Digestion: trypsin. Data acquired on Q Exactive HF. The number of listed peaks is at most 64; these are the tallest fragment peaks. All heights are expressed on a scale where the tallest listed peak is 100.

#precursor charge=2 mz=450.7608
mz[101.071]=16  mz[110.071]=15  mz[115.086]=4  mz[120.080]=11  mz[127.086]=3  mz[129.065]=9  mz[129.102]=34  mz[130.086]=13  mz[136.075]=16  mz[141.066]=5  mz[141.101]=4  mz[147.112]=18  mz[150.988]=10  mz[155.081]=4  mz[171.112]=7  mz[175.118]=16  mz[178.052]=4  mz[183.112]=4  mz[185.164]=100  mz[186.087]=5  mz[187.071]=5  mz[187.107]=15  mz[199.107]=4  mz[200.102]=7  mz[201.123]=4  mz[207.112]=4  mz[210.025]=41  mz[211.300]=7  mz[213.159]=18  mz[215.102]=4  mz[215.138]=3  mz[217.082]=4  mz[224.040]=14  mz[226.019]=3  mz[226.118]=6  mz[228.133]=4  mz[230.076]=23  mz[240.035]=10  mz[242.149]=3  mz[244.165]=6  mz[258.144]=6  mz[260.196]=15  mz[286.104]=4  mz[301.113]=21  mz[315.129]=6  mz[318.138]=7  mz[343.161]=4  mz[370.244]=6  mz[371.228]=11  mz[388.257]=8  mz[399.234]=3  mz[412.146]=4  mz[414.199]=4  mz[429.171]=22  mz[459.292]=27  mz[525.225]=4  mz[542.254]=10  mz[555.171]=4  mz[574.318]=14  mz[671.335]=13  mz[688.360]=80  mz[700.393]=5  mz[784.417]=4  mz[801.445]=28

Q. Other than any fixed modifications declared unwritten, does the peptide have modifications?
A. No, there is none to report.

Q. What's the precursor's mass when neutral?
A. The m/z less the proton mass (1.00728), all multiplied by 2, is 899.507 Da.

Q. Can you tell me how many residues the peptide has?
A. 8 residues.

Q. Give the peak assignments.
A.
- a2, 185.16
- y6, 688.36
- y1-H2O, 129.10
- y7, 801.45
- y4, 459.29
- int ND, 230.08
- int NDAQ, 429.17
- int NDA, 301.11
- y1, 147.11
- b2, 213.16
- imm Q, 101.07
- y2, 260.20
- y5, 574.32
- y6-NH3, 671.34
- y1-NH3, 130.09
- y3-NH3, 371.23
- y3, 388.26
- int AQ, 200.10
- y3-H2O, 370.24
- int DAQ, 315.13
- int DA, 187.07
- int LN, 228.13
- y7-NH3, 784.42
- int LNDA, 414.20
- int LND, 343.16
- int QL, 242.15

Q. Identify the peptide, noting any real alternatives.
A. VLNDAQLK - near certain, 99%

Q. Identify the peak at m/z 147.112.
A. At m/z 147.112: y1, corresponding to the last residue (K), charge 1+.